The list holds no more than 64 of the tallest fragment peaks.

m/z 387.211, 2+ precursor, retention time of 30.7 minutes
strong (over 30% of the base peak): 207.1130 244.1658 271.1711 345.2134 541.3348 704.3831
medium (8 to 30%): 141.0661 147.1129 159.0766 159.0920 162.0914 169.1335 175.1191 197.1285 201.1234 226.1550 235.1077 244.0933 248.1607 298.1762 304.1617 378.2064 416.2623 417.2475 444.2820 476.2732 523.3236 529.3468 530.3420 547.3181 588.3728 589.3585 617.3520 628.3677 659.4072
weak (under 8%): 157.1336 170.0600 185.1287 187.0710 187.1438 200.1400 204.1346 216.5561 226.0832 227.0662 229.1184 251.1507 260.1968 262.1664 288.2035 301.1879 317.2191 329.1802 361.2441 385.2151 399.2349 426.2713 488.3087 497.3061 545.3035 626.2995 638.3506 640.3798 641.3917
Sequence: EVELGAR
Chance of being right: 30%
Also possible: EVEGALR [25%]; another sequence or form [45%]
Measured neutral mass: 772.407 Da
Interpreted peaks for the first candidate: 175.1191 y1, 378.2064 precursor-H2O²⁺, 201.1234 a2, 416.2623 y4, 229.1184 b2, 545.3035 y5, 399.2349 y4-NH3

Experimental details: Material from Bos taurus was analysed. Testis tissue homogenized, digested with PreOmics iST kit; label-free DDA on Q Exactive HF-X with M-Class UPLC, C18 column, 85 min gradient. Recorded for this sample: material: testes parenchyma. The peptides come from proteins digested with trypsin. The fragments were produced by HCD.